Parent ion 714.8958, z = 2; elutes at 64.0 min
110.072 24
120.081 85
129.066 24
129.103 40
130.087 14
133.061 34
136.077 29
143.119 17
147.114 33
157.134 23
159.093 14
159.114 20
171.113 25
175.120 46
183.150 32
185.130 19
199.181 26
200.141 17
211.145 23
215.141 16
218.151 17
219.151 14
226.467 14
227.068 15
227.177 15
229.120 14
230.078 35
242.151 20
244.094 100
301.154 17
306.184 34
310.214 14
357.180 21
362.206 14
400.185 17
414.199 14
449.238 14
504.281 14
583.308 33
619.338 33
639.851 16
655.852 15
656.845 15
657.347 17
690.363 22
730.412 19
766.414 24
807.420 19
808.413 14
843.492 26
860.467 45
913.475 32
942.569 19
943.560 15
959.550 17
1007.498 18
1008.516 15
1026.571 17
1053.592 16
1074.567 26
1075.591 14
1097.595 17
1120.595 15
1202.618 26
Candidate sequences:
1. LLQDVGLWISER | confident, 99%
PTMs: none; Molecular formula: C65H105N17O19; Precursor mass error: -0.2 ppm; Bonds covered: 6 of 11
Annotated peaks:
Imm-W	159.093
y(1)	175.120
a(2)	199.181
b(2)	227.177
y(4)	504.281
y(5)	690.363
y(7)	860.467
y(9)	1074.567
y(10)	1202.618
Apparently also in the isolation window: GGDVALFFGLSGTGK, 2+, precursor 713.37. Ions: y(1) 147.114, b(3) 230.078, y(4) 362.206, b(5) 400.185, y(5) 449.238, y(8) 766.414, y(10) 1026.571

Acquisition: The protease used was trypsin. Dissociation method: HCD.